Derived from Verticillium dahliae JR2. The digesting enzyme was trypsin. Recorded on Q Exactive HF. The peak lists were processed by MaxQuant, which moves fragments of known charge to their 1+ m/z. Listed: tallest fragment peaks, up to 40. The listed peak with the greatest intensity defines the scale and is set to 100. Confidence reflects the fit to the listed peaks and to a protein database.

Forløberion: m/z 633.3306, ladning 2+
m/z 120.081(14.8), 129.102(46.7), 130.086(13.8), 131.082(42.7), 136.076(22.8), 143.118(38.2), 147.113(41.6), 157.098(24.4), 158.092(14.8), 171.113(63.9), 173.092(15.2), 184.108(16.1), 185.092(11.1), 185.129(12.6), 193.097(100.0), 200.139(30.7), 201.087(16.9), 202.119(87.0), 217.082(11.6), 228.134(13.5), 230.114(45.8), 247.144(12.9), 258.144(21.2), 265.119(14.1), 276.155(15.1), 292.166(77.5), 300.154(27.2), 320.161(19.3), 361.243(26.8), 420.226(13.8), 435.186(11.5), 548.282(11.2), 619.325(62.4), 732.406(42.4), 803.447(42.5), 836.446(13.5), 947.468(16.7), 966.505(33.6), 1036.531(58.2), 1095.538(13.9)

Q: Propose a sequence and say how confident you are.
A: {"VAEYAIAQC(+57.02)LK": "99%"}

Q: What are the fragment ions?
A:
171.113: b2
619.325: y5
129.102: y1-18
803.447: y7
732.406: y6
147.113: y1
143.118: a2
966.505: y8
300.154: b3
136.076: imm. Y
1095.538: y9
420.226: y3
130.086: y1-17
435.186: int AEYA
548.282: y4

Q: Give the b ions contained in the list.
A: b2 and b3.

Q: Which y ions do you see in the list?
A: y1, y3, y4, y5, y6, y7, y8 and y9.

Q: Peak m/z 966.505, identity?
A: At m/z 966.505: y8, corresponding to the last 8 residues (YAIAQCLK), charge 1+.

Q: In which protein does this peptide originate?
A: ATP-dependent RNA helicase DOB1 (BJF96_g3877, A0AA44WN79), residues 200 to 210; number of other genes with the same peptide: 1.